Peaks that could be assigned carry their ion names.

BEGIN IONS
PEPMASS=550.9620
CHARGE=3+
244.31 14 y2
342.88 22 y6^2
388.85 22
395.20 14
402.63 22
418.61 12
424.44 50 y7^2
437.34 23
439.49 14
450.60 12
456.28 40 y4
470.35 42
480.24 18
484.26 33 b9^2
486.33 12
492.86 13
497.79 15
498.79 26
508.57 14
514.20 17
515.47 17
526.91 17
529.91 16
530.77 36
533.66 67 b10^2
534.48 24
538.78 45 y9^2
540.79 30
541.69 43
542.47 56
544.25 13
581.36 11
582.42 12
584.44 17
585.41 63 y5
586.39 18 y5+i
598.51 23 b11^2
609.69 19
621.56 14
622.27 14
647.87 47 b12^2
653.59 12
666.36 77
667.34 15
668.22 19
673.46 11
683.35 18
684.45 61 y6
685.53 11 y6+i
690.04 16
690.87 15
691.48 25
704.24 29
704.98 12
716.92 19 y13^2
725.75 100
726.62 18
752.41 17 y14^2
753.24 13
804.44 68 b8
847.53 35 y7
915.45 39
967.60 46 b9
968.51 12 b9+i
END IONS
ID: FADKGGDIYVEVLPK [near certain, 99%]
Modified residues: none | Theoretical neutral mass: 1649.8665 Da | Explained intensity: 40% | Bond coverage: 9 of 14 | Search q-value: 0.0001 | Neutral mass: 1649.864 Da

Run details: Species listed for the study: Bathymodiolus thermophilus and Bathymodiolus azoricus. Sample details: material: gill tissue. Digestion: trypsin. Fragment m/z values are accurate only to about 0.5.